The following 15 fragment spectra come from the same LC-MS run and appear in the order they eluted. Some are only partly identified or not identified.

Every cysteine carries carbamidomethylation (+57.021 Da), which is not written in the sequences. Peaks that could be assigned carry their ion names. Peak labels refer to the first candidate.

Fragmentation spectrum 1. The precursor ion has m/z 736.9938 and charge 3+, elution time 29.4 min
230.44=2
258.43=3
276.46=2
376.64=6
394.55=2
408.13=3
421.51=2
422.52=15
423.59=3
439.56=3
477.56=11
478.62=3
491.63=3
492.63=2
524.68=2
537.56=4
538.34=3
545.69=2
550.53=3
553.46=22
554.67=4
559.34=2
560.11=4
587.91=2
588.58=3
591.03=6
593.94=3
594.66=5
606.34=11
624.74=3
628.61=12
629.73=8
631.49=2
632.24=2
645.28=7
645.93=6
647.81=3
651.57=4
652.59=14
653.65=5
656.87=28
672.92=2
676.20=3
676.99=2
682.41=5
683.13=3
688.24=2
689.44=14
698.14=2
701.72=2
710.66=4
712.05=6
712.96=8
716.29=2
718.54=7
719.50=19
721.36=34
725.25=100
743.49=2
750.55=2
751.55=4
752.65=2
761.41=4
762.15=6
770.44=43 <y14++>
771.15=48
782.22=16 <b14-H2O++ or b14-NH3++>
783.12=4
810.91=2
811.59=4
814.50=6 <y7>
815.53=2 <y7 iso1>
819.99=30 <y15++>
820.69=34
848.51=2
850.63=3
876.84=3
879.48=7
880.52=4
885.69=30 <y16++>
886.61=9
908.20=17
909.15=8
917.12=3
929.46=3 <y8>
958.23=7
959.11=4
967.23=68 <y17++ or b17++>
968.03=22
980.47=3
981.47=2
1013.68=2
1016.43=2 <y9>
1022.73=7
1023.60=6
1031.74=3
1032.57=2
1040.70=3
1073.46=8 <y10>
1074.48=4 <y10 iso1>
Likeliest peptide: QFYMVVETHGSDADHDTQK with an M+1 precursor
Confidence: 0.99
Explained intensity: 24%; Backbone bonds with an ion: 7 of 18; Order not shown by the fragments: Q1-Y3, V6-H9, A13-K19

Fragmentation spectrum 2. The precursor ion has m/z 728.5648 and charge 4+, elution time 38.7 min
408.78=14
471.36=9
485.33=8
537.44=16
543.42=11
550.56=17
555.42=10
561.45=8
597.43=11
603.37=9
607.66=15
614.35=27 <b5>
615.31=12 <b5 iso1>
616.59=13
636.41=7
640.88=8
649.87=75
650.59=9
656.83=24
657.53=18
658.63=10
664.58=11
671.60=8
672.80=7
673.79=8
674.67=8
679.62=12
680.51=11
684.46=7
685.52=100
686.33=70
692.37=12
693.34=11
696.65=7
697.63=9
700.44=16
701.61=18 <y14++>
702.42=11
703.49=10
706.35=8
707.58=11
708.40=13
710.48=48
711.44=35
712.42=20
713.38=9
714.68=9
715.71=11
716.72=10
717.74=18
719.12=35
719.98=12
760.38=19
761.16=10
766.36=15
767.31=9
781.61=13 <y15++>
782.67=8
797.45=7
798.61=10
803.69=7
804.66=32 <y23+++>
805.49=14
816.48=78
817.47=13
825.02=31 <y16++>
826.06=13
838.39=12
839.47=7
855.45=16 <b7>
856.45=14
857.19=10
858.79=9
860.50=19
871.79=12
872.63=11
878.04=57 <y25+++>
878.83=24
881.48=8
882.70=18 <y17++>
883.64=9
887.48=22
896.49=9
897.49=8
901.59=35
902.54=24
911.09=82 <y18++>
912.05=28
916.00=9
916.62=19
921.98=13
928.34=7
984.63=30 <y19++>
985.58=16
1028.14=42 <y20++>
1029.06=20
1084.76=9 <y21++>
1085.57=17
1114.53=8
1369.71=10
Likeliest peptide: YDGYDQLSM[Oxidation]GDSCGIHASGAGFDKVDK with an M+2 precursor
Confidence: 0.98
Explained intensity: 21%; Backbone bonds with an ion: 11 of 26; Order not shown by the fragments: Y1-D2, G3-Y4, G14-K27

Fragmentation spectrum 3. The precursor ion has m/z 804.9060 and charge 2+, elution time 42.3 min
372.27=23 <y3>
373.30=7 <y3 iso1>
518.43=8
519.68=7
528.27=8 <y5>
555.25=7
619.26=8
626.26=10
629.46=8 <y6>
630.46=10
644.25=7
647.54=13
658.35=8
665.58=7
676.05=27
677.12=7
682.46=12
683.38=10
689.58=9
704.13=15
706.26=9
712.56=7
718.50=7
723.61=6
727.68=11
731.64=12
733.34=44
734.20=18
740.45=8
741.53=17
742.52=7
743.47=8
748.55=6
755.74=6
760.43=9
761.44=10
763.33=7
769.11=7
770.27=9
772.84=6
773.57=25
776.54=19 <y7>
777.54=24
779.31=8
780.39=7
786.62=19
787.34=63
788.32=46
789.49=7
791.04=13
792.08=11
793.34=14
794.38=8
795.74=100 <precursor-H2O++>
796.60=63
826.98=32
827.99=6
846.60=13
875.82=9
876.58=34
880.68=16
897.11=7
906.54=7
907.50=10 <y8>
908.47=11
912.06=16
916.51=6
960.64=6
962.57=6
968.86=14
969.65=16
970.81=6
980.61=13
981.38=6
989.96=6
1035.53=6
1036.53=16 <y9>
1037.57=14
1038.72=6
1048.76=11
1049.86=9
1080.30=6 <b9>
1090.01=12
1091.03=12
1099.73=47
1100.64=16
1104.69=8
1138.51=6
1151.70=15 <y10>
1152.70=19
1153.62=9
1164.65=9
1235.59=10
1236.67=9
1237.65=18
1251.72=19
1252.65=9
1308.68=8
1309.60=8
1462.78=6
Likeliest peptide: EEVVDEMFTGVPKK with an M+1 precursor
Confidence: 0.90
Explained intensity: 15%; Backbone bonds with an ion: 7 of 13; Order not shown by the fragments: E1-V4, G10-V11, P12-K14

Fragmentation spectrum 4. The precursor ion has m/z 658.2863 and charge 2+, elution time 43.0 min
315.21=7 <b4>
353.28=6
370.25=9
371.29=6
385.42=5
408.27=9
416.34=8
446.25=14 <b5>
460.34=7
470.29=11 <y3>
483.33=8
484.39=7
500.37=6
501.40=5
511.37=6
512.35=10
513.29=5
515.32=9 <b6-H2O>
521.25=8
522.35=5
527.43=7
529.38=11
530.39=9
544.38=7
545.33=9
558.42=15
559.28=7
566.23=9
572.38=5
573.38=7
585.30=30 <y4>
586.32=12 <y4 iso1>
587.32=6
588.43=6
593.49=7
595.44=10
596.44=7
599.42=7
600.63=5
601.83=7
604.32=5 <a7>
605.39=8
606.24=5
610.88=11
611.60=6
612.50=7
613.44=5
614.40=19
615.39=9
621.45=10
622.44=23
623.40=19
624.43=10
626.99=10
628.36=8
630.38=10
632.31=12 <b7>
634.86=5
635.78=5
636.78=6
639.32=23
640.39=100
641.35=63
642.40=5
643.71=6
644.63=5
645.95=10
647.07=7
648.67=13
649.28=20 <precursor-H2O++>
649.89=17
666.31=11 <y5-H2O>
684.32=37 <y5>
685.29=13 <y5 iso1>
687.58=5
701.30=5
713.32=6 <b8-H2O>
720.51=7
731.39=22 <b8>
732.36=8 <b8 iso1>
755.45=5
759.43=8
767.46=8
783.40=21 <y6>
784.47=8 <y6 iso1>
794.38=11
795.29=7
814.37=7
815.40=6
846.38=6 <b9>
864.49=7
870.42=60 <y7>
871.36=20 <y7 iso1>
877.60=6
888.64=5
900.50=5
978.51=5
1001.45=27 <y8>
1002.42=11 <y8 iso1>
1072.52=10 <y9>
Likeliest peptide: N[Deamidated]GAAMSVVDCYK
Confidence: 0.99
Explained intensity: 33%; Backbone bonds with an ion: 7 of 11; Order not shown by the fragments: N1-A3, C10-K12

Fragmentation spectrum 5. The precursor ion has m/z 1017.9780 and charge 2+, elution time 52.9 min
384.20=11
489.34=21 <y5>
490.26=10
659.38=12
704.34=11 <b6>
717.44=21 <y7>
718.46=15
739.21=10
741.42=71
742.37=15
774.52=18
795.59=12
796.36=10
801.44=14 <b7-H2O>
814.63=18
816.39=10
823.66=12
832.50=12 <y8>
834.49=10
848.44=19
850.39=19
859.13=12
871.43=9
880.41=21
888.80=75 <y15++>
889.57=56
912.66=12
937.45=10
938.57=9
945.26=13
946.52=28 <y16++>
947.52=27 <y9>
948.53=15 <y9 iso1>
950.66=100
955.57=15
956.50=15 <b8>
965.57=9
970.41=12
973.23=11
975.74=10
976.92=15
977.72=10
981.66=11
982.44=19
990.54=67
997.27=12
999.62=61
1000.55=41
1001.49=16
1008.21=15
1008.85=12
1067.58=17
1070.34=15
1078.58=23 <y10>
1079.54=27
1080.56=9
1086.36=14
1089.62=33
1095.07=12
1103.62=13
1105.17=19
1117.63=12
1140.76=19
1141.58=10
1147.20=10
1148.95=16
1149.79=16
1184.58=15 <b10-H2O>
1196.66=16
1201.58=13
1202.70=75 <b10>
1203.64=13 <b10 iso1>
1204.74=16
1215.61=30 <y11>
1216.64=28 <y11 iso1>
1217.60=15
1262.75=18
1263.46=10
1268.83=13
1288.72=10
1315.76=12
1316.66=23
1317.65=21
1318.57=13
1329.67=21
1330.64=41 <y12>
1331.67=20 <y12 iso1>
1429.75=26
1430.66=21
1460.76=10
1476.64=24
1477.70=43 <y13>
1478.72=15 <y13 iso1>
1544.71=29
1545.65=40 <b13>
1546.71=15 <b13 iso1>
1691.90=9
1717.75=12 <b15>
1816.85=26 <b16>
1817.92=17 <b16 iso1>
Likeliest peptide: AADWLFN[Deamidated]HMDDLDTAVAK with an M+1 precursor
Confidence: 0.75
Alternatives: AADWLFNHMDDLDTAVAK with an M+2 precursor (confidence 0.15)
Deamidation and a 13C precursor both add about 1 Da.

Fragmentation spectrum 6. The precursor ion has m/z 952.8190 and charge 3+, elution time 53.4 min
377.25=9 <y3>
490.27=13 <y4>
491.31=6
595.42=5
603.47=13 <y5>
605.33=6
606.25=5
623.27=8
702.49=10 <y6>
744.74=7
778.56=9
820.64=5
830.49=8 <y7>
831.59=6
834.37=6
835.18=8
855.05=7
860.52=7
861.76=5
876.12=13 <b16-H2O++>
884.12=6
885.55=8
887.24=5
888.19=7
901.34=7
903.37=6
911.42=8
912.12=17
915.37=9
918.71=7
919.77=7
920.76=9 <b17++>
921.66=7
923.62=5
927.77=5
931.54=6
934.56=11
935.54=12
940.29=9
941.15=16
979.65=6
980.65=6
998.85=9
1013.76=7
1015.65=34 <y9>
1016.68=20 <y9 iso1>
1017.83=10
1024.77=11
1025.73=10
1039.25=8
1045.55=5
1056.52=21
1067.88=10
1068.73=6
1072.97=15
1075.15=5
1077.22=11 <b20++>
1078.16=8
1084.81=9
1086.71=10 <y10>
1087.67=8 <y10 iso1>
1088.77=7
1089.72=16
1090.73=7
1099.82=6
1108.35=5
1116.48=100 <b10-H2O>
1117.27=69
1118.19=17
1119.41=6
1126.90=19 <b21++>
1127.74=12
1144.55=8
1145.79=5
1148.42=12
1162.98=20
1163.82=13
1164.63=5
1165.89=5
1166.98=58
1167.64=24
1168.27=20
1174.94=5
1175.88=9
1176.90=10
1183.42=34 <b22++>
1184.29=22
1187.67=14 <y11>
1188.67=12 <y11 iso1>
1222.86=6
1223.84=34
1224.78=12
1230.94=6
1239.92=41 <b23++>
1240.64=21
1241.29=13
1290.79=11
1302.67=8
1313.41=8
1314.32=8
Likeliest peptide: IGEDGWPIHEESFAVTAGQQVIITTR with an M+2 precursor
Confidence: 0.85
Explained intensity: 30%; Backbone bonds with an ion: 8 of 25; Order not shown by the fragments: I1-V15, G18-Q19, T24-R26

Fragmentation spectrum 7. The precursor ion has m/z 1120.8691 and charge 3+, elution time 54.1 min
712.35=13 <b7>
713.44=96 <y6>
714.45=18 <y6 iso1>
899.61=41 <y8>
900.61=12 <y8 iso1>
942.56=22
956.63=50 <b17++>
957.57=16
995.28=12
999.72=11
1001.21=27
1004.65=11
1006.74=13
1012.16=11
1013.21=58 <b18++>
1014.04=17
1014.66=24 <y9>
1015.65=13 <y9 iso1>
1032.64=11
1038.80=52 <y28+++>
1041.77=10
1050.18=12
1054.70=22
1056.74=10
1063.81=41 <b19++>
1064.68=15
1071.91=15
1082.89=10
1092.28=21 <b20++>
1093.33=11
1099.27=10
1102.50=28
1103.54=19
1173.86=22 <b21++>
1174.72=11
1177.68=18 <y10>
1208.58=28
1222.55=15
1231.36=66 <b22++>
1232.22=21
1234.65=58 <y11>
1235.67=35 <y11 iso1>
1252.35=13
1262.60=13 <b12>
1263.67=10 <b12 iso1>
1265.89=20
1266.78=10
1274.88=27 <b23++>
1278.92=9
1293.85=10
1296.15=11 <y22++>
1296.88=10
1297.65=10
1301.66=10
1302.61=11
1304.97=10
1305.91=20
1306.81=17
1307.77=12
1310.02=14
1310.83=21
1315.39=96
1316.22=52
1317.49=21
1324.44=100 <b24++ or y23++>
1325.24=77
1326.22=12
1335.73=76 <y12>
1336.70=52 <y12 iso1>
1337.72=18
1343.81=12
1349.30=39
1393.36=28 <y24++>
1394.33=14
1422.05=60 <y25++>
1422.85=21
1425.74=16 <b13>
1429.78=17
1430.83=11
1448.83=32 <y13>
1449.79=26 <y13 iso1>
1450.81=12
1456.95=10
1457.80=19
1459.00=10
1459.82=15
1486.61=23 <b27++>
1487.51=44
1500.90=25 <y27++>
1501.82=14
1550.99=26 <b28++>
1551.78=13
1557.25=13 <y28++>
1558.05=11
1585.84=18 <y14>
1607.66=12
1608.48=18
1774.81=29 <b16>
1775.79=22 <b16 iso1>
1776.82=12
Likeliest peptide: FVLSAGHGSMFQYSMMHLTGYDSVPLDQIK with an M+1 precursor
Confidence: 0.99
Explained intensity: 52%; Backbone bonds with an ion: 19 of 29; Order not shown by the fragments: F1-V2, S4-A5, S9-Q12, S14-M16, P25-D27, I29-K30

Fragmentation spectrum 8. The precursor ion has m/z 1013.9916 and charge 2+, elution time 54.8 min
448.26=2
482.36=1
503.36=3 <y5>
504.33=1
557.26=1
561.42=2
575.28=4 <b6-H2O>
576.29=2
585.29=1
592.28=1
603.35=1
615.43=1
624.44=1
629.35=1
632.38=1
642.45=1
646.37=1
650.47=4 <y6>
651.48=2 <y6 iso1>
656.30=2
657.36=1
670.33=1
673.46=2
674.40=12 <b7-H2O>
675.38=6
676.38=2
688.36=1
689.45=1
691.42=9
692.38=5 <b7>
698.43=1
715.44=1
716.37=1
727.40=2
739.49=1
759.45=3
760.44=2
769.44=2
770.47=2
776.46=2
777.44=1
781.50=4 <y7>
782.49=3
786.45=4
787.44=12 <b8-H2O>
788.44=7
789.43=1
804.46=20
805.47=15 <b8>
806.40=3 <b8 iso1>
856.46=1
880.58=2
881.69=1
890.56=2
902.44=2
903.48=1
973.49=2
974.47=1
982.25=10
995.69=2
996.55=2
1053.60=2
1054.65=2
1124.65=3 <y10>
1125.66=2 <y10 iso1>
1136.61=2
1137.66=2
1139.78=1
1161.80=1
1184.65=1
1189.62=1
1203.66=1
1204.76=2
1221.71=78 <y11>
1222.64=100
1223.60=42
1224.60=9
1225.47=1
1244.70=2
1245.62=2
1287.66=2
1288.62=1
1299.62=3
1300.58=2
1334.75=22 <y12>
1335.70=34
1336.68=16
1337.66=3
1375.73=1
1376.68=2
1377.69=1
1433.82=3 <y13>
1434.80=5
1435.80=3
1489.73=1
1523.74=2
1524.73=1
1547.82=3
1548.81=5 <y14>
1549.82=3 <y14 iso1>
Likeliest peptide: AGDAYN[Deamidated]VIPDEVMFGGTIR with an M+1 precursor
Confidence: 0.85
Alternatives: AGDAYNVIPDEVMFGGTIR with an M+2 precursor (confidence 0.05)
Deamidation and a 13C precursor both add about 1 Da.
Explained intensity: 32%; Backbone bonds with an ion: 8 of 18; Order not shown by the fragments: A1-Y5, D10-V12, G15-R19

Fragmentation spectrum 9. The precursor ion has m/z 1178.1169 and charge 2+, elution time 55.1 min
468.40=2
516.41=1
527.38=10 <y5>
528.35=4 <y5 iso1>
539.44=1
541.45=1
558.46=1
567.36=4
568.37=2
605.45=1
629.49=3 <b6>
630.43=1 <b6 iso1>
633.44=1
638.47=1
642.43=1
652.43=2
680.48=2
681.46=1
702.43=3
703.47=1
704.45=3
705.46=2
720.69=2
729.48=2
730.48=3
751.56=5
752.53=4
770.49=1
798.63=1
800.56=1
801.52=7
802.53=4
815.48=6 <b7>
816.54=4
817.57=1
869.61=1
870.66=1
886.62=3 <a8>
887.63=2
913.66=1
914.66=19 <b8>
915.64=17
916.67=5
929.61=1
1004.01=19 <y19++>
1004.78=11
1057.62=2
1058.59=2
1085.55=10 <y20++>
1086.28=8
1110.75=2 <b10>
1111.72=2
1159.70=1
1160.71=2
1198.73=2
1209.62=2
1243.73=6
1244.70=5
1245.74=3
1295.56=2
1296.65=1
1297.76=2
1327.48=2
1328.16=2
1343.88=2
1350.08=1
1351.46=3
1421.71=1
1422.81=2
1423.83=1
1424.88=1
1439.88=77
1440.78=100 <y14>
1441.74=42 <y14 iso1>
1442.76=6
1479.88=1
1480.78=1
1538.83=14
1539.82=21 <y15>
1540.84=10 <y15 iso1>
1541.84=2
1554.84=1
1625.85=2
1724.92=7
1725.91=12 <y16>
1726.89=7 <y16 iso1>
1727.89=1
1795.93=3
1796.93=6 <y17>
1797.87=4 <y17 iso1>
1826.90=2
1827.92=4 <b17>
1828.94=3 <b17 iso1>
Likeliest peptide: IAYPIAWVPVGEQ[Deamidated]EASDPAALR with an M+1 precursor
Confidence: 0.80
Alternatives: IAYPIAWVPVGEQEASDPAALR with an M+2 precursor (confidence 0.10)
Deamidation and a 13C precursor both add about 1 Da.

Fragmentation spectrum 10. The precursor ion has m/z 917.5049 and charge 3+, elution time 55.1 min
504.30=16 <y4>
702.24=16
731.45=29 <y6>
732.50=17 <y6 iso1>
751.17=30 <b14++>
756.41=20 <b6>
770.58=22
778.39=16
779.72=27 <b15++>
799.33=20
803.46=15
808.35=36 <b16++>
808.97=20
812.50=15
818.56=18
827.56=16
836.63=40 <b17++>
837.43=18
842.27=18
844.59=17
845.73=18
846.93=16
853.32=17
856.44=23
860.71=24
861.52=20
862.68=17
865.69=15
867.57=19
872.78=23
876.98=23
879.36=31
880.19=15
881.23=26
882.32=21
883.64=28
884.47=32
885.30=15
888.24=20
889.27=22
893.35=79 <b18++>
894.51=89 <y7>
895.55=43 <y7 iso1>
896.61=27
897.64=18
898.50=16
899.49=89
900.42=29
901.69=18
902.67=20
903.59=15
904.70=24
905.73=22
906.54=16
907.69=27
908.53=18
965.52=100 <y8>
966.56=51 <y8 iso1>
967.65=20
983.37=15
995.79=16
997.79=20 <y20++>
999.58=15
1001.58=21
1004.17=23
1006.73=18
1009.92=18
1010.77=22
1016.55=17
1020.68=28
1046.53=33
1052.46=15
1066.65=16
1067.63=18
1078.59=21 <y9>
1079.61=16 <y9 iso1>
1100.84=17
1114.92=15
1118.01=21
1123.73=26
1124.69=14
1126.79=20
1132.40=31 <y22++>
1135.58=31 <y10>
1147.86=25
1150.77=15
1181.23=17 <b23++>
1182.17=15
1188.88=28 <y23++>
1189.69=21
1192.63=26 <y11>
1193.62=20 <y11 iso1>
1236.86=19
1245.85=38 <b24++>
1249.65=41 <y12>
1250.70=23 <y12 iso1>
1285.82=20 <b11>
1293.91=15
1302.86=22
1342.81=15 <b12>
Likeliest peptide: YPIIIRPAFTLGGTGGGIAYNIDELK with an M+1 precursor
Confidence: 0.99
Explained intensity: 38%; Backbone bonds with an ion: 15 of 25; Order not shown by the fragments: Y1-I3, I5-R6, P7-L11, G13-T14, N21-I22, L25-K26

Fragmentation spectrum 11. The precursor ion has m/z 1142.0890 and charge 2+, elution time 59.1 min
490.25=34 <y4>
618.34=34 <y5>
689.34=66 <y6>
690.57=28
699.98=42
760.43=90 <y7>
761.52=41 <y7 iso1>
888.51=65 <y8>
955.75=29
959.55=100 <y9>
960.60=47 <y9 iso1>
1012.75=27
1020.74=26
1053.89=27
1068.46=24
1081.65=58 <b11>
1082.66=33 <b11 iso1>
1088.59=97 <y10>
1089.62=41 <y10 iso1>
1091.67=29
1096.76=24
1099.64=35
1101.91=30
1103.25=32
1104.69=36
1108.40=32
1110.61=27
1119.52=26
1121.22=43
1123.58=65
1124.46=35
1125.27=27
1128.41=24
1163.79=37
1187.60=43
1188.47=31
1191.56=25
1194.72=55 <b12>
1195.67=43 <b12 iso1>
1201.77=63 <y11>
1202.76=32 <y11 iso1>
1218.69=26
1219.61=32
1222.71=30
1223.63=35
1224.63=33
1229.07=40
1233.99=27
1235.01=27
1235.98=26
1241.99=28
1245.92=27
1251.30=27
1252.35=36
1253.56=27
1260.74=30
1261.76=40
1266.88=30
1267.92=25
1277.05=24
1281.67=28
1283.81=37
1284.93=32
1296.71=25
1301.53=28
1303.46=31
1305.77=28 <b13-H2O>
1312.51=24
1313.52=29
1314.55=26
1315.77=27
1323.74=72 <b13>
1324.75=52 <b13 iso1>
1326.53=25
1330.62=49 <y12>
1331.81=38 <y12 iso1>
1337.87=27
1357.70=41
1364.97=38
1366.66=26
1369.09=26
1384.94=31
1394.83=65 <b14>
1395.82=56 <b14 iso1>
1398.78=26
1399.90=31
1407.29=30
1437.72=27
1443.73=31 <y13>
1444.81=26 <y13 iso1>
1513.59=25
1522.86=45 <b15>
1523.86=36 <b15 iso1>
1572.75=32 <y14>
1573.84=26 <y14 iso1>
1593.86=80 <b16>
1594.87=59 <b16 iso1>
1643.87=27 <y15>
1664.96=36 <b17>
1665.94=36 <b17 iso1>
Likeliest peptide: AAIQAALAELELEAQAAQDAER with an M+1 precursor
Confidence: 0.99
Explained intensity: 46%; Backbone bonds with an ion: 12 of 21; Order not shown by the fragments: A1-L7, D19-R22

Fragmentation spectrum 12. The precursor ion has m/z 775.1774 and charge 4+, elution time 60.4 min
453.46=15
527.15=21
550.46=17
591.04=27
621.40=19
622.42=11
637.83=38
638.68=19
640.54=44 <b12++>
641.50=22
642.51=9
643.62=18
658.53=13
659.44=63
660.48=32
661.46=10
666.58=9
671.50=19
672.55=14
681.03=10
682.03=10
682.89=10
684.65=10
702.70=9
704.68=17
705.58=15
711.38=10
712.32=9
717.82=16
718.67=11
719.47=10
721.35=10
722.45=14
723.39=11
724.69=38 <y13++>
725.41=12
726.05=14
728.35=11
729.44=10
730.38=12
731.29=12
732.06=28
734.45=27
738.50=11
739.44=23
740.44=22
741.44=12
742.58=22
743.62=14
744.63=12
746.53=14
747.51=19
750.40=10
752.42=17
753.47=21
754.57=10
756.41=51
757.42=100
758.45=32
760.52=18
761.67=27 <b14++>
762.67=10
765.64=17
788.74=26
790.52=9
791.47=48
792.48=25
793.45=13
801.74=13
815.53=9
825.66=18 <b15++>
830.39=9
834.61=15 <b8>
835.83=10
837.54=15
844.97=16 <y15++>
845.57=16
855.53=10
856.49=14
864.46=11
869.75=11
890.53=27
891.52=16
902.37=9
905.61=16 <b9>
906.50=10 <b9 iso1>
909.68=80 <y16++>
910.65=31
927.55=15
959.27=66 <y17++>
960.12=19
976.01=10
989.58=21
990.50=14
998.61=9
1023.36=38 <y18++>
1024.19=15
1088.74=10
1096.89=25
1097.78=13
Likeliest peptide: GRPLPALEAFQVELQSVLGGMTETQLRR with an M+1 precursor
Confidence: 0.65

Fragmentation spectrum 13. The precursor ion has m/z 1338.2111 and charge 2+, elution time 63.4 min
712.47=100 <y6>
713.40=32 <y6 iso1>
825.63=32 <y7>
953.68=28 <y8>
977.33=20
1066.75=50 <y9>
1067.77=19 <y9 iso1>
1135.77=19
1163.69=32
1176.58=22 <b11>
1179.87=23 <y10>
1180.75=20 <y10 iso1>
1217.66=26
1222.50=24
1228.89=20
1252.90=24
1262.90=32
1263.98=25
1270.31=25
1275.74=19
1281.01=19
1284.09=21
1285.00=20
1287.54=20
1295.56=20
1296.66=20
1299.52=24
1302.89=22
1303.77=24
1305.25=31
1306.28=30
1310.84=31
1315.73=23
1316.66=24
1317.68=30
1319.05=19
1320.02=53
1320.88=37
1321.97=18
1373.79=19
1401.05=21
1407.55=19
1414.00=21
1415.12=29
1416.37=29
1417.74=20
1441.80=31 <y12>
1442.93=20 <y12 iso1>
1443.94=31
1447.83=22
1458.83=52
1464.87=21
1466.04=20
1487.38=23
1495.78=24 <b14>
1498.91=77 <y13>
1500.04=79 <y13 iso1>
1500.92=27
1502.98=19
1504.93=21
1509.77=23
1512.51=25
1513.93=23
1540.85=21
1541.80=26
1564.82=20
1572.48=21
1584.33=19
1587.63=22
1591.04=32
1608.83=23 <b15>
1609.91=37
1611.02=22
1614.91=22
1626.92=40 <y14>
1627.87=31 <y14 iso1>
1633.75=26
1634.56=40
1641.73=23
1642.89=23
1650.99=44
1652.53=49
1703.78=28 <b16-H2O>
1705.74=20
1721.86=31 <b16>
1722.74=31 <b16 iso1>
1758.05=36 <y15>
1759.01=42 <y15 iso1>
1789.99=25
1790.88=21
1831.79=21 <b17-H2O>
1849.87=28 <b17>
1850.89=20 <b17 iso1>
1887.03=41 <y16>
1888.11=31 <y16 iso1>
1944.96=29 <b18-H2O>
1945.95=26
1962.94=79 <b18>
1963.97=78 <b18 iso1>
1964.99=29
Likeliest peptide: TASGTEQIEMQGDFLLQIPELLLK with an M+1 precursor
Confidence: 0.90
Explained intensity: 39%; Backbone bonds with an ion: 10 of 23; Order not shown by the fragments: T1-I8, D13-F14, P19-K24

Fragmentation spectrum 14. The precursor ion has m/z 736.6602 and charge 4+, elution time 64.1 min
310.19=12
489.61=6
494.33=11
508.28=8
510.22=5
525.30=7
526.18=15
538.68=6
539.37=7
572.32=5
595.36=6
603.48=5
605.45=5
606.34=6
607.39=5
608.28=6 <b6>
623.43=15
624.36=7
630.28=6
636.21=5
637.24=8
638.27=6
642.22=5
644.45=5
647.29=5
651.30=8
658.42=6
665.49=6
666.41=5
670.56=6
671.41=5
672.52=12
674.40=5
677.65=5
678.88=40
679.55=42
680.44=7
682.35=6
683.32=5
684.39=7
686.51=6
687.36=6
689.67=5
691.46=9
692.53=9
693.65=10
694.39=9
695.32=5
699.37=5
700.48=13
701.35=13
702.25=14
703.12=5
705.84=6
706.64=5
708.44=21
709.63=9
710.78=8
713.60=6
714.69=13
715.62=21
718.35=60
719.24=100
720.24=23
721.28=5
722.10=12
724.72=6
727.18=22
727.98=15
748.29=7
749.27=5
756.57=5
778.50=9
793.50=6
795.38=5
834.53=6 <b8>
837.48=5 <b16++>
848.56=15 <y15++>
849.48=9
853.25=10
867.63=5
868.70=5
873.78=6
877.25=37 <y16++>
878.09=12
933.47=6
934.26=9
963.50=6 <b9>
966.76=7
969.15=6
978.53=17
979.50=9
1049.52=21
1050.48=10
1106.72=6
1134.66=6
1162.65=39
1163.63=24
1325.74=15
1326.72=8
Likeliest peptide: HNGVAELLEILGSIINGFALPLKEEHK with an M+2 precursor
Confidence: 0.98
Explained intensity: 7%; Backbone bonds with an ion: 6 of 26; Order not shown by the fragments: H1-E6, S13-N16, G17-K27

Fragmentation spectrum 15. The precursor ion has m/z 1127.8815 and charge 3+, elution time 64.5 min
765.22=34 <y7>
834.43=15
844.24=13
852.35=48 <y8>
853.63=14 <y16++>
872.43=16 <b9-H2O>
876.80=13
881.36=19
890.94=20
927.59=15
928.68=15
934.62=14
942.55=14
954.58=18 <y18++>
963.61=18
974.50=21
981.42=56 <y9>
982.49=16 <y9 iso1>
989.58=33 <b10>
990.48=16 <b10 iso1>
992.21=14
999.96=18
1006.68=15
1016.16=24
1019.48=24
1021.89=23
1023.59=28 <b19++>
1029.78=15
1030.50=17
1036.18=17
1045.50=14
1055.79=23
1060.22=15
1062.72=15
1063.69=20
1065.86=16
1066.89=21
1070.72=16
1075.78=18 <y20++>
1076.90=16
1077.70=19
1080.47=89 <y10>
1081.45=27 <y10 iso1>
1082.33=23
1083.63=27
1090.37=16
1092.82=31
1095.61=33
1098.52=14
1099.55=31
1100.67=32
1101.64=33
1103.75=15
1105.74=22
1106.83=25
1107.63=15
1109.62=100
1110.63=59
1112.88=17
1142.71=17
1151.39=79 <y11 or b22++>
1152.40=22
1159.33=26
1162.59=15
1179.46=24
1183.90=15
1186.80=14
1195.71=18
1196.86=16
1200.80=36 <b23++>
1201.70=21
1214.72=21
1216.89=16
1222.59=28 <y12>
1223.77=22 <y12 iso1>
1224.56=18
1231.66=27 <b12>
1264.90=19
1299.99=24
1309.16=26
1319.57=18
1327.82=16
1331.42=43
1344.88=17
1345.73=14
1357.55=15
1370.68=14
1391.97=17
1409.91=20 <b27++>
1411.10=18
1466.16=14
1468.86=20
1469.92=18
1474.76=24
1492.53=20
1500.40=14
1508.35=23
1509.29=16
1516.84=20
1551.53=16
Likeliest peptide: SALVAM[Oxidation]ETAVELLEDSQELLAAVESDSDTTAR with an M+1 precursor
Confidence: 0.90
Explained intensity: 27%; Backbone bonds with an ion: 11 of 31; Order not shown by the fragments: S1-V10, E11-L12, L13-E14, D15-S16, Q17-L19, D26-S27, D28-R32

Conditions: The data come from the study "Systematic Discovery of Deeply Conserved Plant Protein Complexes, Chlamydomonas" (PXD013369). The specimen is from Chlamydomonas reinhardtii. Sample conditions: run type: fraction series; material: whole cells; fraction: 50. Enzymatic digestion was performed using trypsin. Fragmentation = CID. Low-resolution MS/MS; allow 0.5 m/z on fragment masses.